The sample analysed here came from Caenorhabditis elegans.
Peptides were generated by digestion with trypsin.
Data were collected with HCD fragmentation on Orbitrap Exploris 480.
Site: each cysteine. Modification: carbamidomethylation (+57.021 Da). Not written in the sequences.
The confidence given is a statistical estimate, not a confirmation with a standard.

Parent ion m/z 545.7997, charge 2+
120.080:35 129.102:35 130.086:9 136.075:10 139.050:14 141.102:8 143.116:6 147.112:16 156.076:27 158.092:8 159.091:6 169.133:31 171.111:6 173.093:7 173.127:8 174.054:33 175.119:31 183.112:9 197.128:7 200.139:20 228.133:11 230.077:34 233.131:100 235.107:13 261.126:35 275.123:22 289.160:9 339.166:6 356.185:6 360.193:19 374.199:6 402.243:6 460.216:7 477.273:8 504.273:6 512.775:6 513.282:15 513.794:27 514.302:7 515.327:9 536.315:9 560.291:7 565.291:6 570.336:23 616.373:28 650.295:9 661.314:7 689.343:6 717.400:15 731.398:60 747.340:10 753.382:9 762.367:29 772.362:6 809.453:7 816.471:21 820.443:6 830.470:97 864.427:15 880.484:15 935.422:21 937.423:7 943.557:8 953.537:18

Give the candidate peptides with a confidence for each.
M[+15.9949]IVDTLINR
Assignment confidence: very strong, 99%

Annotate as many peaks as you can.
y1: 175.12
y2: 289.16
y3: 402.24
y4: 515.33
y5: 616.37
y6: 731.40
y7: 830.47
y8: 943.56
b2: 261.13
b3: 360.19
b6: 689.34
y1-17: 158.09
b2-64: 197.13
a2: 233.13
prec-64^2: 513.79

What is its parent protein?
Mediator of RNA polymerase II transcription subunit 4 (mdt-4, Q23523), residues 26 to 34.

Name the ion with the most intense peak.
The m/z 233.131 peak is a2, meaning the first 2 residues (MI), charge 1+, minus CO.

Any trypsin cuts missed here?
Count: 0.

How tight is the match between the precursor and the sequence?
A theoretical m/z of 545.7999 puts the error at -0.4 ppm.